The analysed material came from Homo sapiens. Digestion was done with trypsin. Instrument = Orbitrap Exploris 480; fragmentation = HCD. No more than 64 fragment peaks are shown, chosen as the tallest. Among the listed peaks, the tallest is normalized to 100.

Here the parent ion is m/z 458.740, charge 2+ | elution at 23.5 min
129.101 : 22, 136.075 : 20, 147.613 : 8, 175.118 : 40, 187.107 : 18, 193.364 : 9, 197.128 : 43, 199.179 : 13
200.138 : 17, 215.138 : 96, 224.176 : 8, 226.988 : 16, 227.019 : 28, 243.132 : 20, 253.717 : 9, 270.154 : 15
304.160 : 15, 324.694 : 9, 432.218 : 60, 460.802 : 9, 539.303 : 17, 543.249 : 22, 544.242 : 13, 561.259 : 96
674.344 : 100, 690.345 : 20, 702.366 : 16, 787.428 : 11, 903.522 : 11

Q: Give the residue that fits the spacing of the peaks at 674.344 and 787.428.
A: The observed gap, 113.084, agrees with the residue mass of leucine or isoleucine (L/I), 113.084.

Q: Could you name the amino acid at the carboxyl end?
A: That is arginine (R).

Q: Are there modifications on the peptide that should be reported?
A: No, none to report.

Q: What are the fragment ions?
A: 175.118: y1, 304.160: y2, 432.218: y3, 561.259: y4, 674.344: y5, 787.428: y6, 243.132: b2, 543.249: y4-18, 215.138: a2

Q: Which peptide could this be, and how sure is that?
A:
1. ELLEQER | 99%

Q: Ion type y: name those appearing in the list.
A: y1, y2, y3, y4, y5 and y6.